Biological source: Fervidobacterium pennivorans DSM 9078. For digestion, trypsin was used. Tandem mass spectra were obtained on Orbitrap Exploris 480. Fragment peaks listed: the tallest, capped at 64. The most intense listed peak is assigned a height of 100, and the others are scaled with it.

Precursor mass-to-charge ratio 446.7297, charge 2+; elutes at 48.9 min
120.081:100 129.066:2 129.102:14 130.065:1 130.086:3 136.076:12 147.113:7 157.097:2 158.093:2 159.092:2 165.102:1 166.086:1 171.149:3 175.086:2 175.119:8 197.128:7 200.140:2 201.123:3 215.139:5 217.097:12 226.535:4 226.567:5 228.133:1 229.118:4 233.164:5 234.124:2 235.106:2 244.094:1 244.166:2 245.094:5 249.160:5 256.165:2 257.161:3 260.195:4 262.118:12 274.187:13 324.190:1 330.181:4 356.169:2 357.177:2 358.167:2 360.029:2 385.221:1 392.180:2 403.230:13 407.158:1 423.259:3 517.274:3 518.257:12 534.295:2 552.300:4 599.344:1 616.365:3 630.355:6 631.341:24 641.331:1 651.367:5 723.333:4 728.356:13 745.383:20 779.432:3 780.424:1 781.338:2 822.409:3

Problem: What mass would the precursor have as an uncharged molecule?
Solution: The value is 891.445 Da, the product of (m/z − 1.00728) and 2.

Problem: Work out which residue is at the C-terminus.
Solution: Lysine, written K.

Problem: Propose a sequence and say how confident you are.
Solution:
1. FDIQNGAK (confidence 90%)

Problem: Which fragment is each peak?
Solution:
- y1, 147.113
- y5, 517.274
- y6, 630.355
- y7, 745.383
- y1-H2O, 129.102
- y1-NH3, 130.086
- y2-H2O, 200.140
- y2-NH3, 201.123
- y3-H2O, 257.161
- y7-NH3, 728.356
- b2-H2O, 245.094
- a2, 235.106
- int GA, 129.066
- int DI, 229.118
- int DIQ, 357.177
- imm. F, 120.081

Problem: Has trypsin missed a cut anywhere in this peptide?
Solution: No.

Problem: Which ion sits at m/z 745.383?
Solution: The ion y7 gives the peak at m/z 745.383; it corresponds to the last 7 residues (DIQNGAK), charge 1+.

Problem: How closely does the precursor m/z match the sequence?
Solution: m/z (calc) = 446.7298; error = -0.2 ppm.